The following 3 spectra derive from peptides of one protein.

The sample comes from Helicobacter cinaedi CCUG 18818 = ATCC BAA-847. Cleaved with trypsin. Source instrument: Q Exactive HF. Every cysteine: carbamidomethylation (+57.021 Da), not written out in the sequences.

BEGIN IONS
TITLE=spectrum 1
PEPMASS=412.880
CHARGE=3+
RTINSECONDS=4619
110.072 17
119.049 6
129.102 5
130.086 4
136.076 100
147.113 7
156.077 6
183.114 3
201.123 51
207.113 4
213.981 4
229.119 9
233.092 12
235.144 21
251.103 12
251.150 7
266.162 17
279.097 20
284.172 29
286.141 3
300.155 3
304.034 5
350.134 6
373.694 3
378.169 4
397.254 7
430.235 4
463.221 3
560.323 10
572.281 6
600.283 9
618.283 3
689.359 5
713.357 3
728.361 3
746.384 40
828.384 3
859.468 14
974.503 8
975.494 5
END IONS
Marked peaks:
* 147.113 = y1
* 284.172 = y2
* 397.254 = y3
* 560.323 = y4
* 689.359 = y5
* 746.384 = y6
* 373.694 = y6++
* 859.468 = y7
* 430.235 = y7++
* 974.503 = y8
* 378.169 = b3
* 129.102 = y1-H2O
* 130.086 = y1-NH3
* 266.162 = y2-H2O
* 728.361 = y6-H2O
* 235.144 = a2
* 201.123 = DL-CO internal
* 229.119 = DL internal
* 251.103 = YD-CO internal
* 251.150 = LH internal
* 279.097 = YD internal
* 286.141 = DLG internal
* 300.155 = LGE internal
* 350.134 = GEY internal
* 463.221 = LGEY internal
* 110.072 = immonium H
* 136.076 = immonium Y
Proposed peptides: {"VYDLGEYLHK": "99%"}

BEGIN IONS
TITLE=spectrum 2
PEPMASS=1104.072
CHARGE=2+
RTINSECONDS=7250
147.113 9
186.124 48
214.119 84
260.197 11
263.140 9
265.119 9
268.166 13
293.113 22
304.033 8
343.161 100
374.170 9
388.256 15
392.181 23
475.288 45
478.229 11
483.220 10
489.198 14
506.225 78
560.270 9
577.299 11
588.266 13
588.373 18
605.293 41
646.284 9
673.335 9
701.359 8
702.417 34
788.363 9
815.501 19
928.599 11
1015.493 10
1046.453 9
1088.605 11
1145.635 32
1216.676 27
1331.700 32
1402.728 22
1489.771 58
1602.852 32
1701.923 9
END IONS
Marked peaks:
* 147.113 = y1
* 260.197 = y2
* 388.256 = y4
* 475.288 = y5
* 588.373 = y6
* 702.417 = y7
* 815.501 = y8
* 1088.605 = y10
* 1145.635 = y11
* 1216.676 = y12
* 1331.700 = y13
* 1402.728 = y14
* 1489.771 = y15
* 1602.852 = y16
* 1701.923 = y17
* 214.119 = b2
* 343.161 = b3
* 506.225 = b4
* 605.293 = b5
* 489.198 = b4-NH3
* 588.266 = b5-NH3
* 186.124 = a2
* 478.229 = a4
* 577.299 = a5
* 263.140 = YV internal
* 265.119 = EY-CO internal
* 293.113 = EY internal
* 374.170 = VEY-H2O internal
* 392.181 = VEY internal
Proposed peptides: {"NVEYVISADAGCLLNISGALK": "99%"}

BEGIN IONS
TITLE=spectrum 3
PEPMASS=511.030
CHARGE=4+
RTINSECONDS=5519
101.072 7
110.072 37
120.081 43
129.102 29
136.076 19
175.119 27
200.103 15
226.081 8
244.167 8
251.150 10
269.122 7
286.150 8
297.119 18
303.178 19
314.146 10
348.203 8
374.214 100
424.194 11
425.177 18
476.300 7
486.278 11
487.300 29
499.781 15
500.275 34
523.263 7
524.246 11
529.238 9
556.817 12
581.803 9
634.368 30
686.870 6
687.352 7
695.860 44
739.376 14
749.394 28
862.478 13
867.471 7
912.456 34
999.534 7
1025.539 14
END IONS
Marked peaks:
* 175.119 = y1
* 303.178 = y2
* 374.214 = y3
* 487.300 = y4
* 634.368 = y5
* 749.394 = y6
* 912.456 = y7
* 1025.539 = y8
* 581.803 = y9++
* 686.870 = y11++
* 314.146 = b3
* 226.081 = b2-NH3
* 297.119 = b3-NH3
* 424.194 = b4-H2O
* 425.177 = b4-NH3
* 523.263 = b5-H2O
* 524.246 = b5-NH3
* 862.478 = b8-NH3
* 999.534 = b9-NH3
* 499.781 = b9-H2O++
* 500.275 = b9-NH3++
* 556.817 = b10-NH3++
* 695.860 = b12-NH3++
* 101.072 = a1
* 286.150 = a3
* 200.103 = AQ internal
* 251.150 = IH internal
* 348.203 = PIH internal
* 476.300 = KPIH internal
* 529.238 = HLYD internal
* 739.376 = PIHLYD internal
* 110.072 = immonium H
* 120.081 = immonium F
* 136.076 = immonium Y
Proposed peptides: {"QNAQVKPIHLYDFLAQR": "99%"}

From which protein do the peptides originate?
Cysteine-rich domain protein (HCBAA847_0306, A0AAI8QFF7).

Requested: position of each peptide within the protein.
VYDLGEYLHK (107-116), NVEYVISADAGCLLNISGALK (200-220), QNAQVKPIHLYDFLAQR (222-238).

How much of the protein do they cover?
Coverage by residue: 48 of 243 (20%).